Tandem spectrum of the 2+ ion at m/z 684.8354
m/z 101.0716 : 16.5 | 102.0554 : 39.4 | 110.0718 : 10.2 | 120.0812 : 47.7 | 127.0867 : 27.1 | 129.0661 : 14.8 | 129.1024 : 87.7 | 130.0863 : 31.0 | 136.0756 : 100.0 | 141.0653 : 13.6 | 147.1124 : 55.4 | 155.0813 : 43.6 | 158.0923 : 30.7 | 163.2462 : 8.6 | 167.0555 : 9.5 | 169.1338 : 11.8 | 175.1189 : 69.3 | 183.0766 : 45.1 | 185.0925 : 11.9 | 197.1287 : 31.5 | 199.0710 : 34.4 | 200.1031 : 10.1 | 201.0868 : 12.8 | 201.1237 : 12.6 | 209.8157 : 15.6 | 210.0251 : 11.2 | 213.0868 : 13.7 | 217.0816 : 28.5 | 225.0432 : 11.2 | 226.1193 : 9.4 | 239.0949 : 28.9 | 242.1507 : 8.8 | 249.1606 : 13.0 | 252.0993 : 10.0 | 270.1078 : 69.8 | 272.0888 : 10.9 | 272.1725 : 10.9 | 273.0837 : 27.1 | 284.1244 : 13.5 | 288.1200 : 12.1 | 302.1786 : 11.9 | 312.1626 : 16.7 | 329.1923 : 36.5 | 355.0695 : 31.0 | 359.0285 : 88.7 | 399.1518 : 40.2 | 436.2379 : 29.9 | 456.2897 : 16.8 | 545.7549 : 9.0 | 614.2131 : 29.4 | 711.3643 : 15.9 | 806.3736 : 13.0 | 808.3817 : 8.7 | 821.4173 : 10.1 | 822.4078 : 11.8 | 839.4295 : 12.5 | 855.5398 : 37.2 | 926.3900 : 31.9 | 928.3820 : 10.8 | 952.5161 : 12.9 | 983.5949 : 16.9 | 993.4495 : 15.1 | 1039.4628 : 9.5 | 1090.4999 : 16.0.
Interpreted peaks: y1 147.1124 | y4 436.2379 | y6 711.3643 | y7 839.4295 | y8 952.5161 | b2 201.0868 | b3 288.1200 | y1-H2O 129.1024 | y1-NH3 130.0863 | y7-H2O 821.4173 | y7-NH3 822.4078 | b2-H2O 183.0766 | b3-H2O 270.1078 | b4-H2O 399.1518 | a1 102.0554 | immonium Q 101.0716 | immonium F 120.0812
First choice: [Acetyl]-SASEIQFQSTTK
Reliability: 0.99
Calculated monoisotopic mass: 1367.6569 Da; Intensity explained: 34%; Bond coverage: 7 of 11; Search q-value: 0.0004; Species: Phaeodactylum tricornutum; Precursor neutral mass: 1367.656 Da; Stretches of unproven order: S1-A2, F7-Q8, S9-T11

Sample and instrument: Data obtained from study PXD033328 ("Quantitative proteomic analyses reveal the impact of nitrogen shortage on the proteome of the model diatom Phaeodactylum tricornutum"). Source species: Phaeodactylum tricornutum. Conditions of this sample: strain: Pt1 CCMP2561; material: cells; time: 7 days. Peptides were produced with trypsin as the protease. Mass spectrometer Q Exactive HF, fragmentation HCD.